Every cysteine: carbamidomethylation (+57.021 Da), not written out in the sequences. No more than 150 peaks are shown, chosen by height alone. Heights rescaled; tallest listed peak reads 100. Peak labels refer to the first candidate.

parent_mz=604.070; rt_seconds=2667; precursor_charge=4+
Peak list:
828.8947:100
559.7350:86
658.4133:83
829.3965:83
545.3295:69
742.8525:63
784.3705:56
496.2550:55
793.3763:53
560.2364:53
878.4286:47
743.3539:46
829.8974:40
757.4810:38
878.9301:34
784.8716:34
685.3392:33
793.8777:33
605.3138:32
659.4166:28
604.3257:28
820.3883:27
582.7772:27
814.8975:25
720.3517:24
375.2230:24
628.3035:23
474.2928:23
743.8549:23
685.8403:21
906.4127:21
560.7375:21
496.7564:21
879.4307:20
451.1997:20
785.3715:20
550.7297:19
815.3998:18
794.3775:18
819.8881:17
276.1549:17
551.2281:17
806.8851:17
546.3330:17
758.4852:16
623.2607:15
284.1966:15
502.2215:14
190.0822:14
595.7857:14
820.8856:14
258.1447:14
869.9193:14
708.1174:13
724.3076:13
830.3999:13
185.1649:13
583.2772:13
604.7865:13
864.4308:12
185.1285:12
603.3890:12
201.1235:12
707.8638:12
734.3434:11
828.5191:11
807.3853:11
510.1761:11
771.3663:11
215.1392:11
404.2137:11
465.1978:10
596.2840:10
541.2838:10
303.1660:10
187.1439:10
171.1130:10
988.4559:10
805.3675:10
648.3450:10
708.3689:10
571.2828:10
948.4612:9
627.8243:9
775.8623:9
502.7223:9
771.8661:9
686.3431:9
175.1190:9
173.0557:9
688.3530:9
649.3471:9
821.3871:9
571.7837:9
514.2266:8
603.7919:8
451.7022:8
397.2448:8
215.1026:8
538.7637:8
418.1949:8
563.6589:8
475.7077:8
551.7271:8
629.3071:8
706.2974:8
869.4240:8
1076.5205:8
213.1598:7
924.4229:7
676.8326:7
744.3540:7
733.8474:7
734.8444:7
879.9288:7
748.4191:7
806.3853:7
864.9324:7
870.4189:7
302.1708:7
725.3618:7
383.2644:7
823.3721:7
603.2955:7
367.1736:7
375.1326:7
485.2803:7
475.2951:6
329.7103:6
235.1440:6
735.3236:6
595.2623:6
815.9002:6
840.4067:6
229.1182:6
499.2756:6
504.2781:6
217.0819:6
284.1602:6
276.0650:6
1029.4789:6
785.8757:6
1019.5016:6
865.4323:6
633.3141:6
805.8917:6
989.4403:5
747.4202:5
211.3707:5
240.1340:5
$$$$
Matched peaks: 276.1549 y(2)+; 375.2230 y(3)+; 474.2928 y(4)+; 545.3295 y(5)+; 658.4133 y(6)+; 329.7103 y(6)++; 757.4810 y(7)+; 828.5191 y(8)+; 628.3035 b(5)+; 571.2828 b(9)++; 627.8243 b(10)++; 685.3392 b(11)++; 742.8525 b(12)++; 793.3763 b(13)++; 828.8947 b(14)++; 878.4286 b(15)++; 258.1447 y(2)-H2O+; 496.2550 b(4)-NH3+; 733.8474 b(12)-H2O++; 734.3434 b(12)-NH3++; 784.3705 b(13)-H2O++; 819.8881 b(14)-H2O++; 820.3883 b(14)-NH3++; 869.4240 b(15)-H2O++; 869.9193 b(15)-NH3++; 171.1130 AV internal; 185.1285 LA internal; 185.1649 VL-CO internal; 201.1235 EV-CO internal; 213.1598 VL internal; 215.1026 VD internal; 217.0819 DT internal; 229.1182 EV internal; 284.1966 AVL internal; 383.2644 VLAV internal; 475.2951 y(4)+ iso1; 546.3330 y(5)+ iso1; 571.7837 b(9)++ iso1; 629.3071 b(5)+ iso1; 659.4166 y(6)+ iso1; 685.8403 b(11)++ iso1; 686.3431 b(11)++ iso2; 734.8444 b(12)-NH3++ iso1; 743.3539 b(12)++ iso1; 743.8549 b(12)++ iso2; 744.3540 b(12)++ iso3; 758.4852 y(7)+ iso1; 784.8716 b(13)-H2O++ iso1; 785.3715 b(13)-H2O++ iso2; 785.8757 b(13)-H2O++ iso3; 793.8777 b(13)++ iso1; 794.3775 b(13)++ iso2; 820.8856 b(14)-NH3++ iso1; 821.3871 b(14)-NH3++ iso2; 829.3965 b(14)++ iso1; 829.8974 b(14)++ iso2; 830.3999 b(14)++ iso3; 870.4189 b(15)-NH3++ iso1; 878.9301 b(15)++ iso1; 879.4307 b(15)++ iso2; 879.9288 b(15)++ iso3
Peptide candidates:
- QREVDERVELDDTAVLAVVEK: very high, 99%
Mods: none | Formula: C102H173N29O38 | Monoisotopic mass: 2412.2496 Da | Share of listed intensity explained: 58% | Cleavages seen: 12 of 20 | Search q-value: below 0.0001 | Protein: GatB/YqeY domain-containing protein (H16_A2727, Q0K865) | Protein positions: 35-55 | Neutral mass: 2412.251 Da

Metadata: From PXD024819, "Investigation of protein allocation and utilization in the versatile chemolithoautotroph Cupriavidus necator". Sampled organism(s): Cupriavidus necator H16. The sample: strain: H16 (DSM 428); genome: GCA_000009285.2; material: whole cells; setting: chemostat steady state; medium: minimal medium, ammonium limitation (fructose carbon source); dilution rate: 0.20 per hour. Protein digestion was performed with trypsin. How were the spectra acquired? On Q Exactive HF, using HCD.